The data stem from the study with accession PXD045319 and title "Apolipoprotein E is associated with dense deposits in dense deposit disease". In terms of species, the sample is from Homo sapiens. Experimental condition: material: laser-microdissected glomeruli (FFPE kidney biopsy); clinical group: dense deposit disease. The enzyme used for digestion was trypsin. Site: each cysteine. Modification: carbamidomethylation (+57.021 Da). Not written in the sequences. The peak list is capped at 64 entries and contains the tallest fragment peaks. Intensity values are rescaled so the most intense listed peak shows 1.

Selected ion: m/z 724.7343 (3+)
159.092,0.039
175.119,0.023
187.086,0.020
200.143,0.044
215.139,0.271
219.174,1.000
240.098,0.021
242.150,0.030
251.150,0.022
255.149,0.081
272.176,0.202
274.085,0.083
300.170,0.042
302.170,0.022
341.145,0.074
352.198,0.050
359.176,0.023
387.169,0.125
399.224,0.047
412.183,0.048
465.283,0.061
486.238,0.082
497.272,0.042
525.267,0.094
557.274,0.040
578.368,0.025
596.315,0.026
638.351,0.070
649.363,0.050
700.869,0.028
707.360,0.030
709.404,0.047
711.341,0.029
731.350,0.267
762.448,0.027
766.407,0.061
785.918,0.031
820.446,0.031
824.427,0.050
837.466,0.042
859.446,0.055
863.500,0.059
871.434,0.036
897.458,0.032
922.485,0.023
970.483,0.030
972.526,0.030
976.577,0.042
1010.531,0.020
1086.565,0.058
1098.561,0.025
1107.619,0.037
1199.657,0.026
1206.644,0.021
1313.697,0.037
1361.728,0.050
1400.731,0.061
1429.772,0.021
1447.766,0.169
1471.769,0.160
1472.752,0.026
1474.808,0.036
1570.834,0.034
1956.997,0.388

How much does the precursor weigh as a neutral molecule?
Neutral mass = 3 × (m/z − 1.00728) = 2171.181 Da.

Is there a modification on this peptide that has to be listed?
The answer is no.

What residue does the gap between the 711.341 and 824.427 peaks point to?
The separation is 113.086, consistent with leucine or isoleucine (L/I) at residue mass 113.084.

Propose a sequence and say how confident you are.
WLPAGDALLQMITIHLPSPV [secure, 99%]

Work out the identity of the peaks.
215.14 y_2 | 272.18 a_2 | 863.50 y_8 | 824.43 b_8 | 649.36 y_6 | 399.22 y_4 | 300.17 b_2 | 976.58 y_9 | 159.09 W immonium | 1107.62 y_10 | 711.34 b_7 | 762.45 y_7 | 302.17 y_3

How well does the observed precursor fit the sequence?
m/z (calc) = 724.7344; error = -0.1 ppm.

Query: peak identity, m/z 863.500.
m/z 863.500 is due to y_8, that is, the last 8 residues (TIHLPSPV), charge 1+.

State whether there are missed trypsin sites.
Zero.